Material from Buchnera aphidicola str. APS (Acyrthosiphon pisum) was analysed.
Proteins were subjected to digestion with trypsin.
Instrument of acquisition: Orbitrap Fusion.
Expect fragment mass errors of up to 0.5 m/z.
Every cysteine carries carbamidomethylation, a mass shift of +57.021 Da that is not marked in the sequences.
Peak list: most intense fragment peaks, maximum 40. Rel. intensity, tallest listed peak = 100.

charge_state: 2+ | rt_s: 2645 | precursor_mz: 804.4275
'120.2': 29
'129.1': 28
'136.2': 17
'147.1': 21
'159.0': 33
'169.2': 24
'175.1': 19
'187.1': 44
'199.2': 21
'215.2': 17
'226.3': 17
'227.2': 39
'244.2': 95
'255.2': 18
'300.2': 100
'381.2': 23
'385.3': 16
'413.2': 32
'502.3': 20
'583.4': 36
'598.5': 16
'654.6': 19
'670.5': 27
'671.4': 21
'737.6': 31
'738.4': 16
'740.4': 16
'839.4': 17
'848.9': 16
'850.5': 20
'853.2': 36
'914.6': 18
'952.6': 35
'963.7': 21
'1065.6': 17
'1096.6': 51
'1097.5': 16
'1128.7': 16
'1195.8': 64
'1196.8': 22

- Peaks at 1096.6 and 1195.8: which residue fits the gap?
  Difference 99.2, in line with valine (V) (residue mass 99.1).

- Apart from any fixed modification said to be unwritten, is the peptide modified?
  Nope.

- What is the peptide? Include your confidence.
  DALIVDMIHENIPK
Probability: 99%

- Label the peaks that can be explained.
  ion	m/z
y(1)	147.1
y(2)	244.2
y(6)	737.6
y(7)	850.5
y(9)	1096.6
y(10)	1195.8
y(10)++	598.5
b(2)	187.1
b(3)	300.2
b(4)	413.2
y(1)-H2O	129.1
y(2)-NH3	227.2
b(2)-H2O	169.2
b(7)-H2O	740.4
a(2)	159.0
a(4)	385.3
y(6) 13C	738.4
y(9) 13C	1097.5
y(10) 13C	1196.8

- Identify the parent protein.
  Dihydrolipoyl dehydrogenase (lpdA, P57303), residues 246 to 259.

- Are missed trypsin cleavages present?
  The peptide contains none.